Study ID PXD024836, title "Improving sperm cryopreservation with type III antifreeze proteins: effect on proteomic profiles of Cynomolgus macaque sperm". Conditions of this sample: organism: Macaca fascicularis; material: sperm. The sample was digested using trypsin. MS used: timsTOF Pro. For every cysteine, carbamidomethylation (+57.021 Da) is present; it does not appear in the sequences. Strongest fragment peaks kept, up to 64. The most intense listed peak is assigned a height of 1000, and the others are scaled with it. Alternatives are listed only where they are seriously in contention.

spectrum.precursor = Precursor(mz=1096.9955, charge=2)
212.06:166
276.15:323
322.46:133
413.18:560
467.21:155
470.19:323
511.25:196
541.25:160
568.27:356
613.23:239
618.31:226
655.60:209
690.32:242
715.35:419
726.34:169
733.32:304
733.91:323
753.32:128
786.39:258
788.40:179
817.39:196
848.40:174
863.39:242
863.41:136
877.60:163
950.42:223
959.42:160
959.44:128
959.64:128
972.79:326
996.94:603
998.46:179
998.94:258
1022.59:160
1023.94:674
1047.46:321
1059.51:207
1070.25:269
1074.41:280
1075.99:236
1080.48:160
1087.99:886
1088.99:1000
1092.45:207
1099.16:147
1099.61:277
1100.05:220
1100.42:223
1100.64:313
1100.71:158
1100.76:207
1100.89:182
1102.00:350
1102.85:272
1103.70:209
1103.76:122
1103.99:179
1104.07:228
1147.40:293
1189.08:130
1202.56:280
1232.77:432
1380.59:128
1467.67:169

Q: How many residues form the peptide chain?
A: It has 20 residues.

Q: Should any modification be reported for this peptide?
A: No, none.

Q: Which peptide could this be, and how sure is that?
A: VTHETSAHEGQTEAPNIDEK, very strong, 98%

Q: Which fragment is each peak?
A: y2 (276.15), b4 (467.21), b5 (568.27), y5 (618.31), y6 (715.35), b7 (726.34), y7 (786.39), b8 (863.39), b18-H2O^2 (950.42), b18^2 (959.44), y18^2 (996.94), y9-H2O (998.46), b19^2 (1023.94), y19^2 (1047.46), prec-H2O^2 (1087.99), y13 (1467.67)

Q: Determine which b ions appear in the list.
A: b4, b5, b7, b8, b18 and b19.